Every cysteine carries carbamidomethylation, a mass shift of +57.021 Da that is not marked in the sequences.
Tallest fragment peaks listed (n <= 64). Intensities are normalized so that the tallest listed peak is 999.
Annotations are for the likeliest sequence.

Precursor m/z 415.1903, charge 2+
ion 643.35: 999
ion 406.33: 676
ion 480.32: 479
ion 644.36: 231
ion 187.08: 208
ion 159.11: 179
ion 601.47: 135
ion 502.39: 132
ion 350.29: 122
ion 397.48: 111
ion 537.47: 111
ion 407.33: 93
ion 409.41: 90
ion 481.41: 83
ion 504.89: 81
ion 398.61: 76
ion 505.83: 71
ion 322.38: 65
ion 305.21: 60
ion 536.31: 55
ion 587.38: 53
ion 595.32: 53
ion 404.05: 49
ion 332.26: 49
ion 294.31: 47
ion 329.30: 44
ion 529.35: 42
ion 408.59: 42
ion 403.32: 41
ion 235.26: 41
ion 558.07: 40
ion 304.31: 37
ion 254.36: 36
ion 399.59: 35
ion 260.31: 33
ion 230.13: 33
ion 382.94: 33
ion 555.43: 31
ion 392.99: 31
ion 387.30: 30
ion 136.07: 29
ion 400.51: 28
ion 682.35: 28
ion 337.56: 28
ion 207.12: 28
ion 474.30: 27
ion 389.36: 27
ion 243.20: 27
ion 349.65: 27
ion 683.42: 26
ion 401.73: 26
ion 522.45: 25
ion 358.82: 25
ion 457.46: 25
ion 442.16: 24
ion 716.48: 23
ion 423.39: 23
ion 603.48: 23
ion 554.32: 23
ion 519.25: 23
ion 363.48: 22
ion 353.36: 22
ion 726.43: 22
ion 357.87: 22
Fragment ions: y2 (294.31) | y3 (423.39) | y4 (480.32) | y5 (643.35) | b2 (187.08) | b3 (350.29) | b5 (536.31) | b3-H2O (332.26) | a2 (159.11) | parent-H2O(2+) (406.33) | y4+i (481.41) | y5+i (644.36)
Best match: DAYGEFK
Conf.: high
Close rivals: none in contention
PTMs: none
Elemental formula: C38H52N8O13
Calculated mass: 828.3654 Da
Explained intensity: 58%
Bonds covered: 4 of 6
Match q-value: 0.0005
Residues the ladder does not order: D1-A2, F6-K7

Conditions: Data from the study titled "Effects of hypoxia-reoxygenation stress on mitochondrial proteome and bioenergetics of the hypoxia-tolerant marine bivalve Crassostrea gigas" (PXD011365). Species sampled: Magallana gigas. Digestion was done with trypsin. MS2 resolution: low (0.5 m/z tolerance).